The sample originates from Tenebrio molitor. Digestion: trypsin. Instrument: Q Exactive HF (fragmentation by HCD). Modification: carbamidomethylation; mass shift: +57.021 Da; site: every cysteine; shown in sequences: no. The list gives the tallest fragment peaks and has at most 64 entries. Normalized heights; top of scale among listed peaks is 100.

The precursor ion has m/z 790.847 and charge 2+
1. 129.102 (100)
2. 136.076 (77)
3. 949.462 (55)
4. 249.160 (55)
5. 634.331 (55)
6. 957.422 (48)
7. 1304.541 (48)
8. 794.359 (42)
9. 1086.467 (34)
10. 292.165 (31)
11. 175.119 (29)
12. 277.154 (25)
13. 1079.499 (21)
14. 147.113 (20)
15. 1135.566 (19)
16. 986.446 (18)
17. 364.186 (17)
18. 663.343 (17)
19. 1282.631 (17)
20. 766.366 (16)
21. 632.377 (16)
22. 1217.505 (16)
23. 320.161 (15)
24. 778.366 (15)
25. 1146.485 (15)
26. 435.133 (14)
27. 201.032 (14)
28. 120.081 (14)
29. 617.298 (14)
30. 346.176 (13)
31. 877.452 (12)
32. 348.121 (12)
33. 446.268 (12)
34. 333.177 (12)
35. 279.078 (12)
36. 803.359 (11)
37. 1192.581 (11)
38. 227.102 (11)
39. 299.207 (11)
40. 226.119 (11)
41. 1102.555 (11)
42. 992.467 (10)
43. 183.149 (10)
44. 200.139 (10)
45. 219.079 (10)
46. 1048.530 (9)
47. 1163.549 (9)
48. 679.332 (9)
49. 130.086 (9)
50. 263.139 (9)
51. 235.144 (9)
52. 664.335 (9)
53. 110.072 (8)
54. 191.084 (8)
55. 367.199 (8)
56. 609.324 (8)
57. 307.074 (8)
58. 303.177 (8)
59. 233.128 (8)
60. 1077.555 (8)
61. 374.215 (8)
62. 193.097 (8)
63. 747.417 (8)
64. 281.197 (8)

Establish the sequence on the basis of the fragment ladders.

In neutral form, the 2+ precursor at m/z 790.847 has a mass of 1579.679 Da.

Stepping through the y ions from the C-terminus, beginning from water plus a proton (19.018):
y1 175.119: +156.101 = R
y2 303.177: +128.058 = Q
y3 374.215: +71.038 = A
y5 634.331: +260.116 = a gap that fits L/I + M(+15.99), or P + Y (order open)
y6 794.359: +160.028 = C(+57.02)
y7 957.422: +163.063 = Y
y8 1086.467: +129.045 = E
y9 1217.505: +131.038 = M
y10 1304.541: +87.036 = S
Step from the final y ion to the whole peptide (MH+): 276.15 = a gap that fits L/I + Y (order open)

The b-ion series, read from the N-terminus, with a start of 1.007 (one proton):
b2 277.154: +276.147 = a gap that fits L/I + Y (order open)
b3 364.186: +87.032 = S

The steps fix (276.147 Da)SMEYC(260.116 Da)AQR, where a mass stands for residues that they leave open.

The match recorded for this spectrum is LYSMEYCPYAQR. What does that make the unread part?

Gap 276.147 -> LY (276.147)
Gap 260.116 -> PY (260.116)
Whole peptide: calculated 1579.680 Da, measured 1579.679.

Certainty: high
Peaks accounted for: 136.08 imm. Y | 175.12 y1+ | 191.08 int SM-CO | 219.08 int SM | 249.16 a2+ | 277.15 b2+ | 303.18 y2+ | 346.18 b3-H2O+ | 348.12 int SME | 364.19 b3+ | 374.22 y3+ | 617.30 y5-NH3+ | 634.33 y5+ | 794.36 y6+ | 957.42 y7+ | 1086.47 y8+ | 1217.51 y9+ | 1304.54 y10+
Likely interfering peptide: KAVFSVPNEYLADK, charge 2, m/z 790.92; its peaks: 147.11 y1+ | 200.14 b2+ | 299.21 b3+ | 333.18 y3+ | 609.32 y5+ | 632.38 b6+ | 949.46 y8+ | 1048.53 y9+ | 1135.57 y10+ | 1282.63 y11+